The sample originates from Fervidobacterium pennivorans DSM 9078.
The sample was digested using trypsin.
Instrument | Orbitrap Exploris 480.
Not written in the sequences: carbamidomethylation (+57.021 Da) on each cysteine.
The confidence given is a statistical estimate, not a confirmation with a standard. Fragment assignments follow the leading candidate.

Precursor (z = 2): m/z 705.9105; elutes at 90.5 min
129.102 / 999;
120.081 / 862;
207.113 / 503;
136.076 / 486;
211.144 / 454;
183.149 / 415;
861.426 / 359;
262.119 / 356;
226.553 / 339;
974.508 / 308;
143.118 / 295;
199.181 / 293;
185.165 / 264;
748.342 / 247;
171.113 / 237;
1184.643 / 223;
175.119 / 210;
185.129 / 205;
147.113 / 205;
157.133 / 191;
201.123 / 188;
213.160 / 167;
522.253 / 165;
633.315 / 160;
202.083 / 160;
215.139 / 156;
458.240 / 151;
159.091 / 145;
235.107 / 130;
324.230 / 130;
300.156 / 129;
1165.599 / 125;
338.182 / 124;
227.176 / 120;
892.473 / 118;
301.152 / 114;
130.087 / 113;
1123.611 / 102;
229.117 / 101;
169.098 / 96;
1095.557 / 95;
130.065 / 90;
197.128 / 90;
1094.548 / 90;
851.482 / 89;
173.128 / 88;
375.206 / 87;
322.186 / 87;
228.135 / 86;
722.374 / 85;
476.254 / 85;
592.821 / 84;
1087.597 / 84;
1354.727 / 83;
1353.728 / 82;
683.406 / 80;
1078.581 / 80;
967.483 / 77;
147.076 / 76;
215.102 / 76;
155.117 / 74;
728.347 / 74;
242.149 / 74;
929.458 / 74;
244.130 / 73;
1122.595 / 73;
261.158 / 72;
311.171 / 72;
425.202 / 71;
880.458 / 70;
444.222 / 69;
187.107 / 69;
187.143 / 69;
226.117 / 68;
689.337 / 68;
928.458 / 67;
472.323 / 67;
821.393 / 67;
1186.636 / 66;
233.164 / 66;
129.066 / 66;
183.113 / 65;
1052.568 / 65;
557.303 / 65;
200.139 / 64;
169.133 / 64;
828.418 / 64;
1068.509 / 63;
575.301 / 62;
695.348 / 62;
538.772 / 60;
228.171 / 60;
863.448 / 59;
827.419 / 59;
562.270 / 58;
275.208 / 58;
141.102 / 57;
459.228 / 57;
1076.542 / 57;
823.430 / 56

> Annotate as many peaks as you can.
175.12 is y1 +R, 562.27 is y5, 633.32 is y6 +A, 748.34 is y7 +D, 861.43 is y8 +L, 974.51 is y9 +I, 1087.60 is y10 +L, 1184.64 is y11 +P, 592.82 is y11^2, 227.18 is b2 +LI, 324.23 is b3 +P, 199.18 is a2

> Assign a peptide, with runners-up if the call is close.
LIPLILDAACGVR [99%]

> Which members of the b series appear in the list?
b2 and b3.

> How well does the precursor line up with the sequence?
The m/z calculates to 705.9105, so the error is 0.0 ppm.

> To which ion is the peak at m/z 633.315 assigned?
The peak at m/z 633.315 is assigned to y6, which represents the last 6 residues (AACGVR), charge 1+.

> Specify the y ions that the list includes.
y1, y5, y6, y7, y8, y9, y10 and y11.